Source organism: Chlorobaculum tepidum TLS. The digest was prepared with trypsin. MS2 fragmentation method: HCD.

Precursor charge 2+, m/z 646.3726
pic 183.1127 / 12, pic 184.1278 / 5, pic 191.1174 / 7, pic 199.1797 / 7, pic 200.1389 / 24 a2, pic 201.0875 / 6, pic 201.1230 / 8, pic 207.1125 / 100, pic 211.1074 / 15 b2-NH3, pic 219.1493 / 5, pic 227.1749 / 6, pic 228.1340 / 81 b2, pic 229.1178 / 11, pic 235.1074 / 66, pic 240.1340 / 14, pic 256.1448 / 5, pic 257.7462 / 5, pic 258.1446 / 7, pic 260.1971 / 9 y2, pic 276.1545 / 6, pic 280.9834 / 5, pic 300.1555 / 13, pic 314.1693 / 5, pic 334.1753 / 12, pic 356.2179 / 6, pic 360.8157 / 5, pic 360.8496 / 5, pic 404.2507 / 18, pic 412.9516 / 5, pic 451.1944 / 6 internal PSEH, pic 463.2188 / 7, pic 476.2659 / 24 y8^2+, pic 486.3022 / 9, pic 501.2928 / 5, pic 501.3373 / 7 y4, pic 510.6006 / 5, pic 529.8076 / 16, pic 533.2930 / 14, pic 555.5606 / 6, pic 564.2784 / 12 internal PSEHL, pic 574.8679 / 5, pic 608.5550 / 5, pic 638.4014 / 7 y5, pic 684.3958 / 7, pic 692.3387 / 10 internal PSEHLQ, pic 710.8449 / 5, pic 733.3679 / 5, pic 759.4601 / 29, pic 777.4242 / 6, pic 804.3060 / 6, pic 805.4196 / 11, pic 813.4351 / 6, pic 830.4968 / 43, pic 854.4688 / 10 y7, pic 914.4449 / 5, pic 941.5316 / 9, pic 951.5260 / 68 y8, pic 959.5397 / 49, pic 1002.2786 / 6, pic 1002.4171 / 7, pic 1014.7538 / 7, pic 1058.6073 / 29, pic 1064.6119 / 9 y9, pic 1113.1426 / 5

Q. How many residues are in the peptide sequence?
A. 11 residues long.

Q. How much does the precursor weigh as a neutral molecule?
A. Evaluating 2 × (m/z − 1.00728) gives 1290.731 Da.

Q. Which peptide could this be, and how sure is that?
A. INLPSEHLQLK (very strong, 99%)

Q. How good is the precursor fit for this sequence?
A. The theoretical value, m/z 646.3721, yields a relative error of +0.8 ppm.

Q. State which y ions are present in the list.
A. y2, y4, y5, y7, y8 and y9.

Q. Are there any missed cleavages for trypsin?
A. Zero missed sites.

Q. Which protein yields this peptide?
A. Partitioning protein, ParB family (CT1851, Q8KBD7), residues 197 to 207.